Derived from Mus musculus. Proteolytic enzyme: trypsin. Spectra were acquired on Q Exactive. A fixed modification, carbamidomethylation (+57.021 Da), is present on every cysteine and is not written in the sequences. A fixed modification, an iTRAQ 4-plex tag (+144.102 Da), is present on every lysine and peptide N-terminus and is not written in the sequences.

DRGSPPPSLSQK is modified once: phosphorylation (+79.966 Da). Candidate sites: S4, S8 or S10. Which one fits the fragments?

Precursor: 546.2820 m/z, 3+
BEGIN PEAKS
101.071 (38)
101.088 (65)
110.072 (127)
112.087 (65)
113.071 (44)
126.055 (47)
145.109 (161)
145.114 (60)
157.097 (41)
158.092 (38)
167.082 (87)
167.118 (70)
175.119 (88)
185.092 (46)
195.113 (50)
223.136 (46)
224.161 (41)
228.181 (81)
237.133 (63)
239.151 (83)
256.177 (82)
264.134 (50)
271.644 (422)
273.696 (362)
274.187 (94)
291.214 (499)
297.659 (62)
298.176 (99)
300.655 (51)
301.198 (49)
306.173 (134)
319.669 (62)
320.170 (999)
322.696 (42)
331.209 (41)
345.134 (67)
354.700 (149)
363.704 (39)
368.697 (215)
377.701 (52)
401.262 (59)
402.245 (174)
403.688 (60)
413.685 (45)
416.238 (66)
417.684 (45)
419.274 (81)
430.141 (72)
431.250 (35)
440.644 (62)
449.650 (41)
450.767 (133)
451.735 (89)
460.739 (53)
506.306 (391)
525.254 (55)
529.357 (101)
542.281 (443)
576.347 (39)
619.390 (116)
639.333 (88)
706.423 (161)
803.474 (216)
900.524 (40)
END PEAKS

y7++ at 450.767, y5 at 706.423 and y6 at 803.474 can be explained by S4 but not by S8. Supporting ion data: y3 at 506.306, y5 at 706.423 and y6 at 803.474. Fit: S4, not S10. The residue carrying it is S4: DRGS[Phospho]PPPSLSQK.

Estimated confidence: 99%
Peak assignments:
Q immonium	101.071
R-NH3 immonium	112.087
cleaved tag	145.109
internal PS-CO	157.097
internal PS-H2O	167.082
internal PP-CO	167.118
internal PS	185.092
internal PP	195.113
b3++	237.133
b4-H3PO4++	271.644
y1-NH3	274.187
y1	291.214
internal PSL	298.176
b5-H3PO4++	320.170
b6-H3PO4++	368.697
y2-H2O	401.262
y6++	402.245
b2	416.238
b6++	417.684
y2	419.274
y7++	450.767
b8-H3PO4++	460.739
y3	506.306
b4-H3PO4	542.281
y4	619.390
b5-H3PO4	639.333
y5	706.423
y6	803.474
y7	900.524